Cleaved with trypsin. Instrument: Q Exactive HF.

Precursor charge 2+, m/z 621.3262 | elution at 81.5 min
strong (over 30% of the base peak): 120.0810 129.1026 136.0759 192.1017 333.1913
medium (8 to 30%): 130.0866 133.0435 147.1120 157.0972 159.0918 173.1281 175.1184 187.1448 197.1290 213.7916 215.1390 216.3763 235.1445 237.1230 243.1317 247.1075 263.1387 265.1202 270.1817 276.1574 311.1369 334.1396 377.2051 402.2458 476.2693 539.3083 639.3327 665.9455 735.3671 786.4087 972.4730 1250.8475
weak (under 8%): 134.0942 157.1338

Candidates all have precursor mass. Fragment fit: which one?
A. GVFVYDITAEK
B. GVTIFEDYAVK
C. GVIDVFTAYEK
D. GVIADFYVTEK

The answer is D, GVIADFYVTEK. The counts of b and y ions that match are 3 for A, 2 for B, 5 for C and 9 for D.

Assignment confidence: 99%
Fragment annotation:
120.0810 → imm(F)
129.1026 → a2
130.0866 → y1-NH3
136.0759 → imm(Y)
147.1120 → y1
157.0972 → b2
235.1445 → int YV-CO
263.1387 → int YV
270.1817 → b3
276.1574 → y2
311.1369 → int FY
334.1396 → int ADF
377.2051 → y3
476.2693 → y4
639.3327 → y5
786.4087 → y6
972.4730 → y8